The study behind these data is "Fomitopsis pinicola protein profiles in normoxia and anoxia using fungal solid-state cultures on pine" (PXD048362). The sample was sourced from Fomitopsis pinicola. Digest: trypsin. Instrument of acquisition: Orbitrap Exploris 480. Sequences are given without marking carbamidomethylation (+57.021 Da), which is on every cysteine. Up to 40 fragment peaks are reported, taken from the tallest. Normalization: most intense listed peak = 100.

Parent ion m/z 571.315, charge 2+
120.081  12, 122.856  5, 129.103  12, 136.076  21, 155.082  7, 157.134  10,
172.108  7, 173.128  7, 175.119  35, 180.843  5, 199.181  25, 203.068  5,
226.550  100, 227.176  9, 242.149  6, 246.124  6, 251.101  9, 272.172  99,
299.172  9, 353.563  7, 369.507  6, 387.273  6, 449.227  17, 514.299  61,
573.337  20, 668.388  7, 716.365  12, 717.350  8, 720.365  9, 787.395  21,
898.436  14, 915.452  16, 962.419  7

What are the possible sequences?
LLQASDPLER - 99%

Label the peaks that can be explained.
514.30 → y4
175.12 → y1
199.18 → a2
787.40 → y7
449.23 → y8-H2O²⁺
915.45 → y8
227.18 → b2

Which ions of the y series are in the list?
y1, y4, y7 and y8.

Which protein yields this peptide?
N-terminal acetyltransferase A, auxiliary subunit (DAEQUDRAFT_727915, A0A165PLB9, Daedalea quercina), residues 640 to 649 (not unique: other genes encoding it, 1).

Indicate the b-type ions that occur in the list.
b2.

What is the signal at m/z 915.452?
The peak at m/z 915.452 is assigned to y8, which represents the last 8 residues (QASDPLER), charge 1+.